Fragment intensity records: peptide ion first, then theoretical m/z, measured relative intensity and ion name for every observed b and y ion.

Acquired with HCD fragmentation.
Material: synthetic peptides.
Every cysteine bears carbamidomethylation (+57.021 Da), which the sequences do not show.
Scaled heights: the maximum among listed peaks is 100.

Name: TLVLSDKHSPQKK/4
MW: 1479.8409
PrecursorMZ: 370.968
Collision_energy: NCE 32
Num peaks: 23
147.113 32 y1
215.139 29 b2
242.142 1 y6^3+
250.663 7 y4^2+
275.208 30 y2
294.179 3 y5^2+
314.207 4 b3
352.193 1 y9^3+
362.709 15 y6^2+
389.888 3 y10^3+
403.266 6 y3
422.910 2 y11^3+
426.756 28 y7^2+
484.270 14 y8^2+
500.319 55 y4
527.786 100 y9^2+
584.328 87 y10^2+
587.351 55 y5
633.862 12 y11^2+
724.410 51 y6
852.505 5 y7
967.532 5 y8
1054.564 8 y9

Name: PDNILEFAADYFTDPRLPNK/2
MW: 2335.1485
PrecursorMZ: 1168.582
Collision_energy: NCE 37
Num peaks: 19
213.087 8 b2
327.130 39 b3
358.208 5 y3
440.214 15 b4
471.293 2 y4
553.298 4 b5
682.341 3 b6
683.344 1 y11^2+
724.446 100 y6
829.409 1 b7
900.446 1 b8
1087.589 2 y9
1250.653 4 y10
1365.680 2 y11
1436.717 3 y12
1507.754 2 y13
1654.822 2 y14
1783.865 1 y15
1896.949 1 y16

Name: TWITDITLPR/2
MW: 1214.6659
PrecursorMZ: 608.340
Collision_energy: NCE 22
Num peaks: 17
175.119 1 y1
272.172 18 y2
288.134 98 b2
385.256 9 y3
401.218 21 b3
464.777 4 y8^2+
486.303 17 y4
502.266 6 b4
557.816 5 y9^2+
617.293 6 b5
714.414 18 y6
730.377 4 b6
815.462 72 y7
831.425 4 b7
928.546 100 y8
944.509 3 b8
1114.625 1 y9

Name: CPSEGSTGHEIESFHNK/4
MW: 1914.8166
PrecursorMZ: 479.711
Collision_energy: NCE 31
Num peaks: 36
147.113 18 y1
199.611 19 y3^2+
258.091 23 b2
261.156 50 y2
273.145 5 y4^2+
316.661 30 y5^2+
345.123 21 b3
380.853 25 y9^3+
381.182 21 y6^2+
398.215 63 y3
399.860 6 y10^3+
433.542 15 y11^3+
457.177 8 b9^2+
462.553 18 y12^3+
474.165 15 b4
481.560 23 y13^3+
502.246 9 y8^2+
521.698 40 b10^2+
531.187 6 b5
545.283 27 y4
570.775 40 y9^2+
578.240 26 b11^2+
585.936 71 y16^3+
599.286 42 y10^2+
618.219 5 b6
632.315 74 y5
642.762 25 b12^2+
649.810 43 y11^2+
686.278 8 b13^2+
693.326 24 y12^2+
721.837 100 y13^2+
761.358 44 y6
786.358 22 y14^2+
829.874 31 y15^2+
874.442 23 y7
1003.484 21 y8

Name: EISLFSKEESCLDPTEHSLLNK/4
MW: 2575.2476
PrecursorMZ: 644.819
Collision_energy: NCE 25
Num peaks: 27
147.113 5 y1
243.134 12 b2
244.166 1 y4^2+
261.156 5 y2
330.166 3 b3
356.211 2 y6^2+
374.240 1 y3
476.238 3 y12^3+
505.249 2 y13^3+
519.783 45 y9^2+
577.296 14 y10^2+
633.838 13 y11^2+
633.975 7 y16^3+
662.986 48 y17^3+
677.350 2 b6
711.415 3 y6
712.009 93 y18^3+
712.342 100 b12^2+
713.853 9 y12^2+
749.704 14 y19^3+
757.369 15 y13^2+
772.707 4 b20^3+
778.714 75 y20^3+
816.409 4 y21^3+
821.891 3 y14^2+
886.412 5 y15^2+
1038.558 3 y9

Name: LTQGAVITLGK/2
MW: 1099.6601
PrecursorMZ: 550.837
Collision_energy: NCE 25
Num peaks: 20
147.113 3 y1
204.134 13 y2
215.139 50 b2
315.713 1 y6^2+
317.218 7 y3
343.198 6 b3
400.219 5 b4
418.266 24 y4
443.771 66 y9^2+
471.256 5 b5
494.295 41 y10^2+
531.350 25 y5
570.325 5 b6
630.419 23 y6
683.409 1 b7
701.456 14 y7
758.477 100 y8
784.456 1 b8
886.536 79 y9
987.583 15 y10

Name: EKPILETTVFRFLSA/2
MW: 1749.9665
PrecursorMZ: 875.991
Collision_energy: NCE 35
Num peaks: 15
177.087 7 y2
258.145 19 b2
355.198 5 b3
468.282 5 b4
593.341 13 y5
710.408 3 b6
740.409 24 y6
747.422 3 y13^2+
839.477 19 y7
940.525 34 y8
1041.573 73 y9
1170.615 71 y10
1283.699 100 y11
1396.783 19 y12
1493.836 63 y13

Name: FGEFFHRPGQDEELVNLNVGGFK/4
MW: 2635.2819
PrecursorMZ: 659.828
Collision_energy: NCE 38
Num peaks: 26
147.113 26 y1
205.097 16 b2
254.150 4 y5^2+
294.181 11 y2
334.140 28 b3
351.203 18 y3
359.175 3 b9^3+
408.224 63 y4
481.208 12 b4
507.293 33 y5
538.259 4 b9^2+
602.288 5 b10^2+
621.336 47 y6
659.802 27 b11^2+
670.345 9 y18^3+
724.323 34 b12^2+
734.420 21 y7
765.336 15 b6
788.844 100 b13^2+
811.405 4 y21^3+
830.412 13 y22^3+
845.386 34 b14^2+
848.462 35 y8
894.921 4 b15^2+
921.437 30 b7
1576.682 4 b13

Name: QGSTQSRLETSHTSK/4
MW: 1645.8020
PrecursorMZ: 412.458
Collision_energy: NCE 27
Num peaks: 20
147.113 35 y1
158.089 3 y4^3+
234.145 12 y2
236.629 10 y4^2+
330.669 18 y6^2+
335.193 33 y3
382.535 100 y10^3+
395.190 18 y7^2+
425.221 41 y11^3+
458.904 34 y12^3+
472.251 21 y4
487.915 10 y13^3+
500.906 23 b14^3+
506.922 8 y14^3+
559.283 11 y5
573.299 69 y10^2+
637.328 52 y11^2+
660.331 25 y6
687.852 32 y12^2+
789.374 7 y7